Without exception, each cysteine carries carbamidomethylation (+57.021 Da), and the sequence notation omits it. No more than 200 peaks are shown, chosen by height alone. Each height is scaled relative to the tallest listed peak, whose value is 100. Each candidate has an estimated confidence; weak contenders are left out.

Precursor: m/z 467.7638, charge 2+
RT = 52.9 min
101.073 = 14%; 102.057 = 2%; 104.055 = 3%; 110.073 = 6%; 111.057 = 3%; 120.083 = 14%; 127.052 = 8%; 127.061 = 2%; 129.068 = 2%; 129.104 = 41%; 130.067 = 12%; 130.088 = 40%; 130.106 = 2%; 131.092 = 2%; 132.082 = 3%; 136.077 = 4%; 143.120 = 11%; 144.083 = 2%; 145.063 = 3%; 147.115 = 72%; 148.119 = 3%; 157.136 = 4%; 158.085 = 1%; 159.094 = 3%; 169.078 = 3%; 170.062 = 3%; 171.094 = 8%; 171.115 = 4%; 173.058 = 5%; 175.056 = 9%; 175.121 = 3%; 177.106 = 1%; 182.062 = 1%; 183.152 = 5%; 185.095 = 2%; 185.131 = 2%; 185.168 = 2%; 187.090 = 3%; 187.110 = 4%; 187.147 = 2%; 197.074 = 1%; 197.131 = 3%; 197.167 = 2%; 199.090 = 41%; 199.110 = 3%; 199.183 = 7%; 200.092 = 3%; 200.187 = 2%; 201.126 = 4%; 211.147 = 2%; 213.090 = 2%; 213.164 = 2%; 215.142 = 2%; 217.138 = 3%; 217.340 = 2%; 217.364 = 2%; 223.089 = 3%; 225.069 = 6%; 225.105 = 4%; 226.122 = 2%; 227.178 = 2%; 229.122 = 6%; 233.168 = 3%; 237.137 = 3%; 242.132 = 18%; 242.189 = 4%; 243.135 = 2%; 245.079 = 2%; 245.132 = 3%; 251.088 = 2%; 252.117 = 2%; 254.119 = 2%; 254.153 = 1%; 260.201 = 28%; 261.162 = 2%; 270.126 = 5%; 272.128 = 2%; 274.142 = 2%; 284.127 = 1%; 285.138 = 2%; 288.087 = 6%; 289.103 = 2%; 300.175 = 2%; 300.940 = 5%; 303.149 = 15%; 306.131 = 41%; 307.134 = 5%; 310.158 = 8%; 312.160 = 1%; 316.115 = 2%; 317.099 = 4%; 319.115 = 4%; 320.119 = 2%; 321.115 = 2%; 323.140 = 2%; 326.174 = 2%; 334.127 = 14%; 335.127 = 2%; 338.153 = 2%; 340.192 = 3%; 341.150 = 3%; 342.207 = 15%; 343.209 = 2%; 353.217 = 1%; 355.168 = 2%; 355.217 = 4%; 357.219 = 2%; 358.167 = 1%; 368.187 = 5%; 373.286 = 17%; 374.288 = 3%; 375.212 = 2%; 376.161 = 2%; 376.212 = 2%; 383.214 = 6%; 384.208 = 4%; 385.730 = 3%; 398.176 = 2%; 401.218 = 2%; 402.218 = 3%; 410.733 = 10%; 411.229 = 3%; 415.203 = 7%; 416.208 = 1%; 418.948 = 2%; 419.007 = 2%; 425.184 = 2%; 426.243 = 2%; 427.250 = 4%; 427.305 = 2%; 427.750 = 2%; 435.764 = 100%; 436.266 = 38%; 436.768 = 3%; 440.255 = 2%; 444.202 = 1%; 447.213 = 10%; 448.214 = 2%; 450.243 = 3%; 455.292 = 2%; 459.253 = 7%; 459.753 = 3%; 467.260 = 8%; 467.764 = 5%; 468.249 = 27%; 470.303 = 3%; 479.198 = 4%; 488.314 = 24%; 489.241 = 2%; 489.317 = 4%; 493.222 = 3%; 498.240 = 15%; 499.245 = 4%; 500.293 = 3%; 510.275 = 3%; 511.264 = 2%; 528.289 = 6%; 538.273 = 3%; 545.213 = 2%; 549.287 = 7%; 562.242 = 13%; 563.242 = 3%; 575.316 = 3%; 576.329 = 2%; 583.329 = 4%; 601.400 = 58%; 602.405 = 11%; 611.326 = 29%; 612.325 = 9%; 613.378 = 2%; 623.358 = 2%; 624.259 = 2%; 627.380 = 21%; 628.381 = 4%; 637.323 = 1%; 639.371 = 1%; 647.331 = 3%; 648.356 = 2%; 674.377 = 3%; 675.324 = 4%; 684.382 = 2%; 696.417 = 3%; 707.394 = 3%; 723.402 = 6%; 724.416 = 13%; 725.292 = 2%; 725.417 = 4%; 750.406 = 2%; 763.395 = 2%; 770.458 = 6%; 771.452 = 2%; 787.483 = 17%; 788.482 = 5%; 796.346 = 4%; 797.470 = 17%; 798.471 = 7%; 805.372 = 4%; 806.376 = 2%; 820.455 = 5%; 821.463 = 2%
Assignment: M[Oxidation]WIDIIK - very strong, 99%
Mods: oxidation on M1
Explained intensity: 55%
Protein match: Glycosyltransferase family 4 protein (CNY62_02900, A0A1D2KXV3)
Species: Brochothrix thermosphacta
Observed mass: 933.513 Da
Residues whose order the peaks leave open: none
Peak identities: immonium M (104.055), y_1-H2O (129.104), y_1-NH3 (130.088), y_1-H2O M+1 (130.106), y_1-NH3 M+1 (131.092), y_1 (147.115), y_1 M+1 (148.119), immonium W (159.094), y_2-H2O (242.189), y_2 (260.201), b_2-CH4SO (270.126), a_2 (306.131), a_2 M+1 (307.134), b_2-H2O (316.115), b_2 (334.127), b_2 M+1 (335.127), internal IDI (342.207), internal IDI M+1 (343.209), y_3 (373.286), y_3 M+1 (374.288), b_3-CH4SO (383.214), y_6-NH3++ (385.730), internal WID (415.203), internal WID M+1 (416.208), precursor-CH4SO++ (435.764), precursor-CH4SO++ M+1 (436.266), precursor-CH4SO++ M+2 (436.768), b_3 (447.213), b_3 M+1 (448.214), internal IDII (455.292), precursor-NH3++ (459.253), precursor-NH3++ M+1 (459.753), precursor++ (467.764), y_4-H2O (470.303), y_4 (488.314), y_4 M+1 (489.317), b_4-CH4SO (498.240), b_4-CH4SO M+1 (499.245), internal WIDI (528.289), b_4 (562.242), b_4 M+1 (563.242), y_5 (601.400), y_5 M+1 (602.405), b_5-CH4SO (611.326), b_5-CH4SO M+1 (612.325), a_5 (647.331), b_5 (675.324), b_6-CH4SO (724.416), b_6-CH4SO M+1 (725.417), y_6-NH3 (770.458), y_6 (787.483), y_6 M+1 (788.482)

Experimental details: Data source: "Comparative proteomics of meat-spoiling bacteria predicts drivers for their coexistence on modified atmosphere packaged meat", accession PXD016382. Recorded for this sample: material: bacterial cells; medium: meat simulation medium; time: exponential growth phase. Digest: trypsin. Data were collected with HCD fragmentation on Q Exactive HF-X.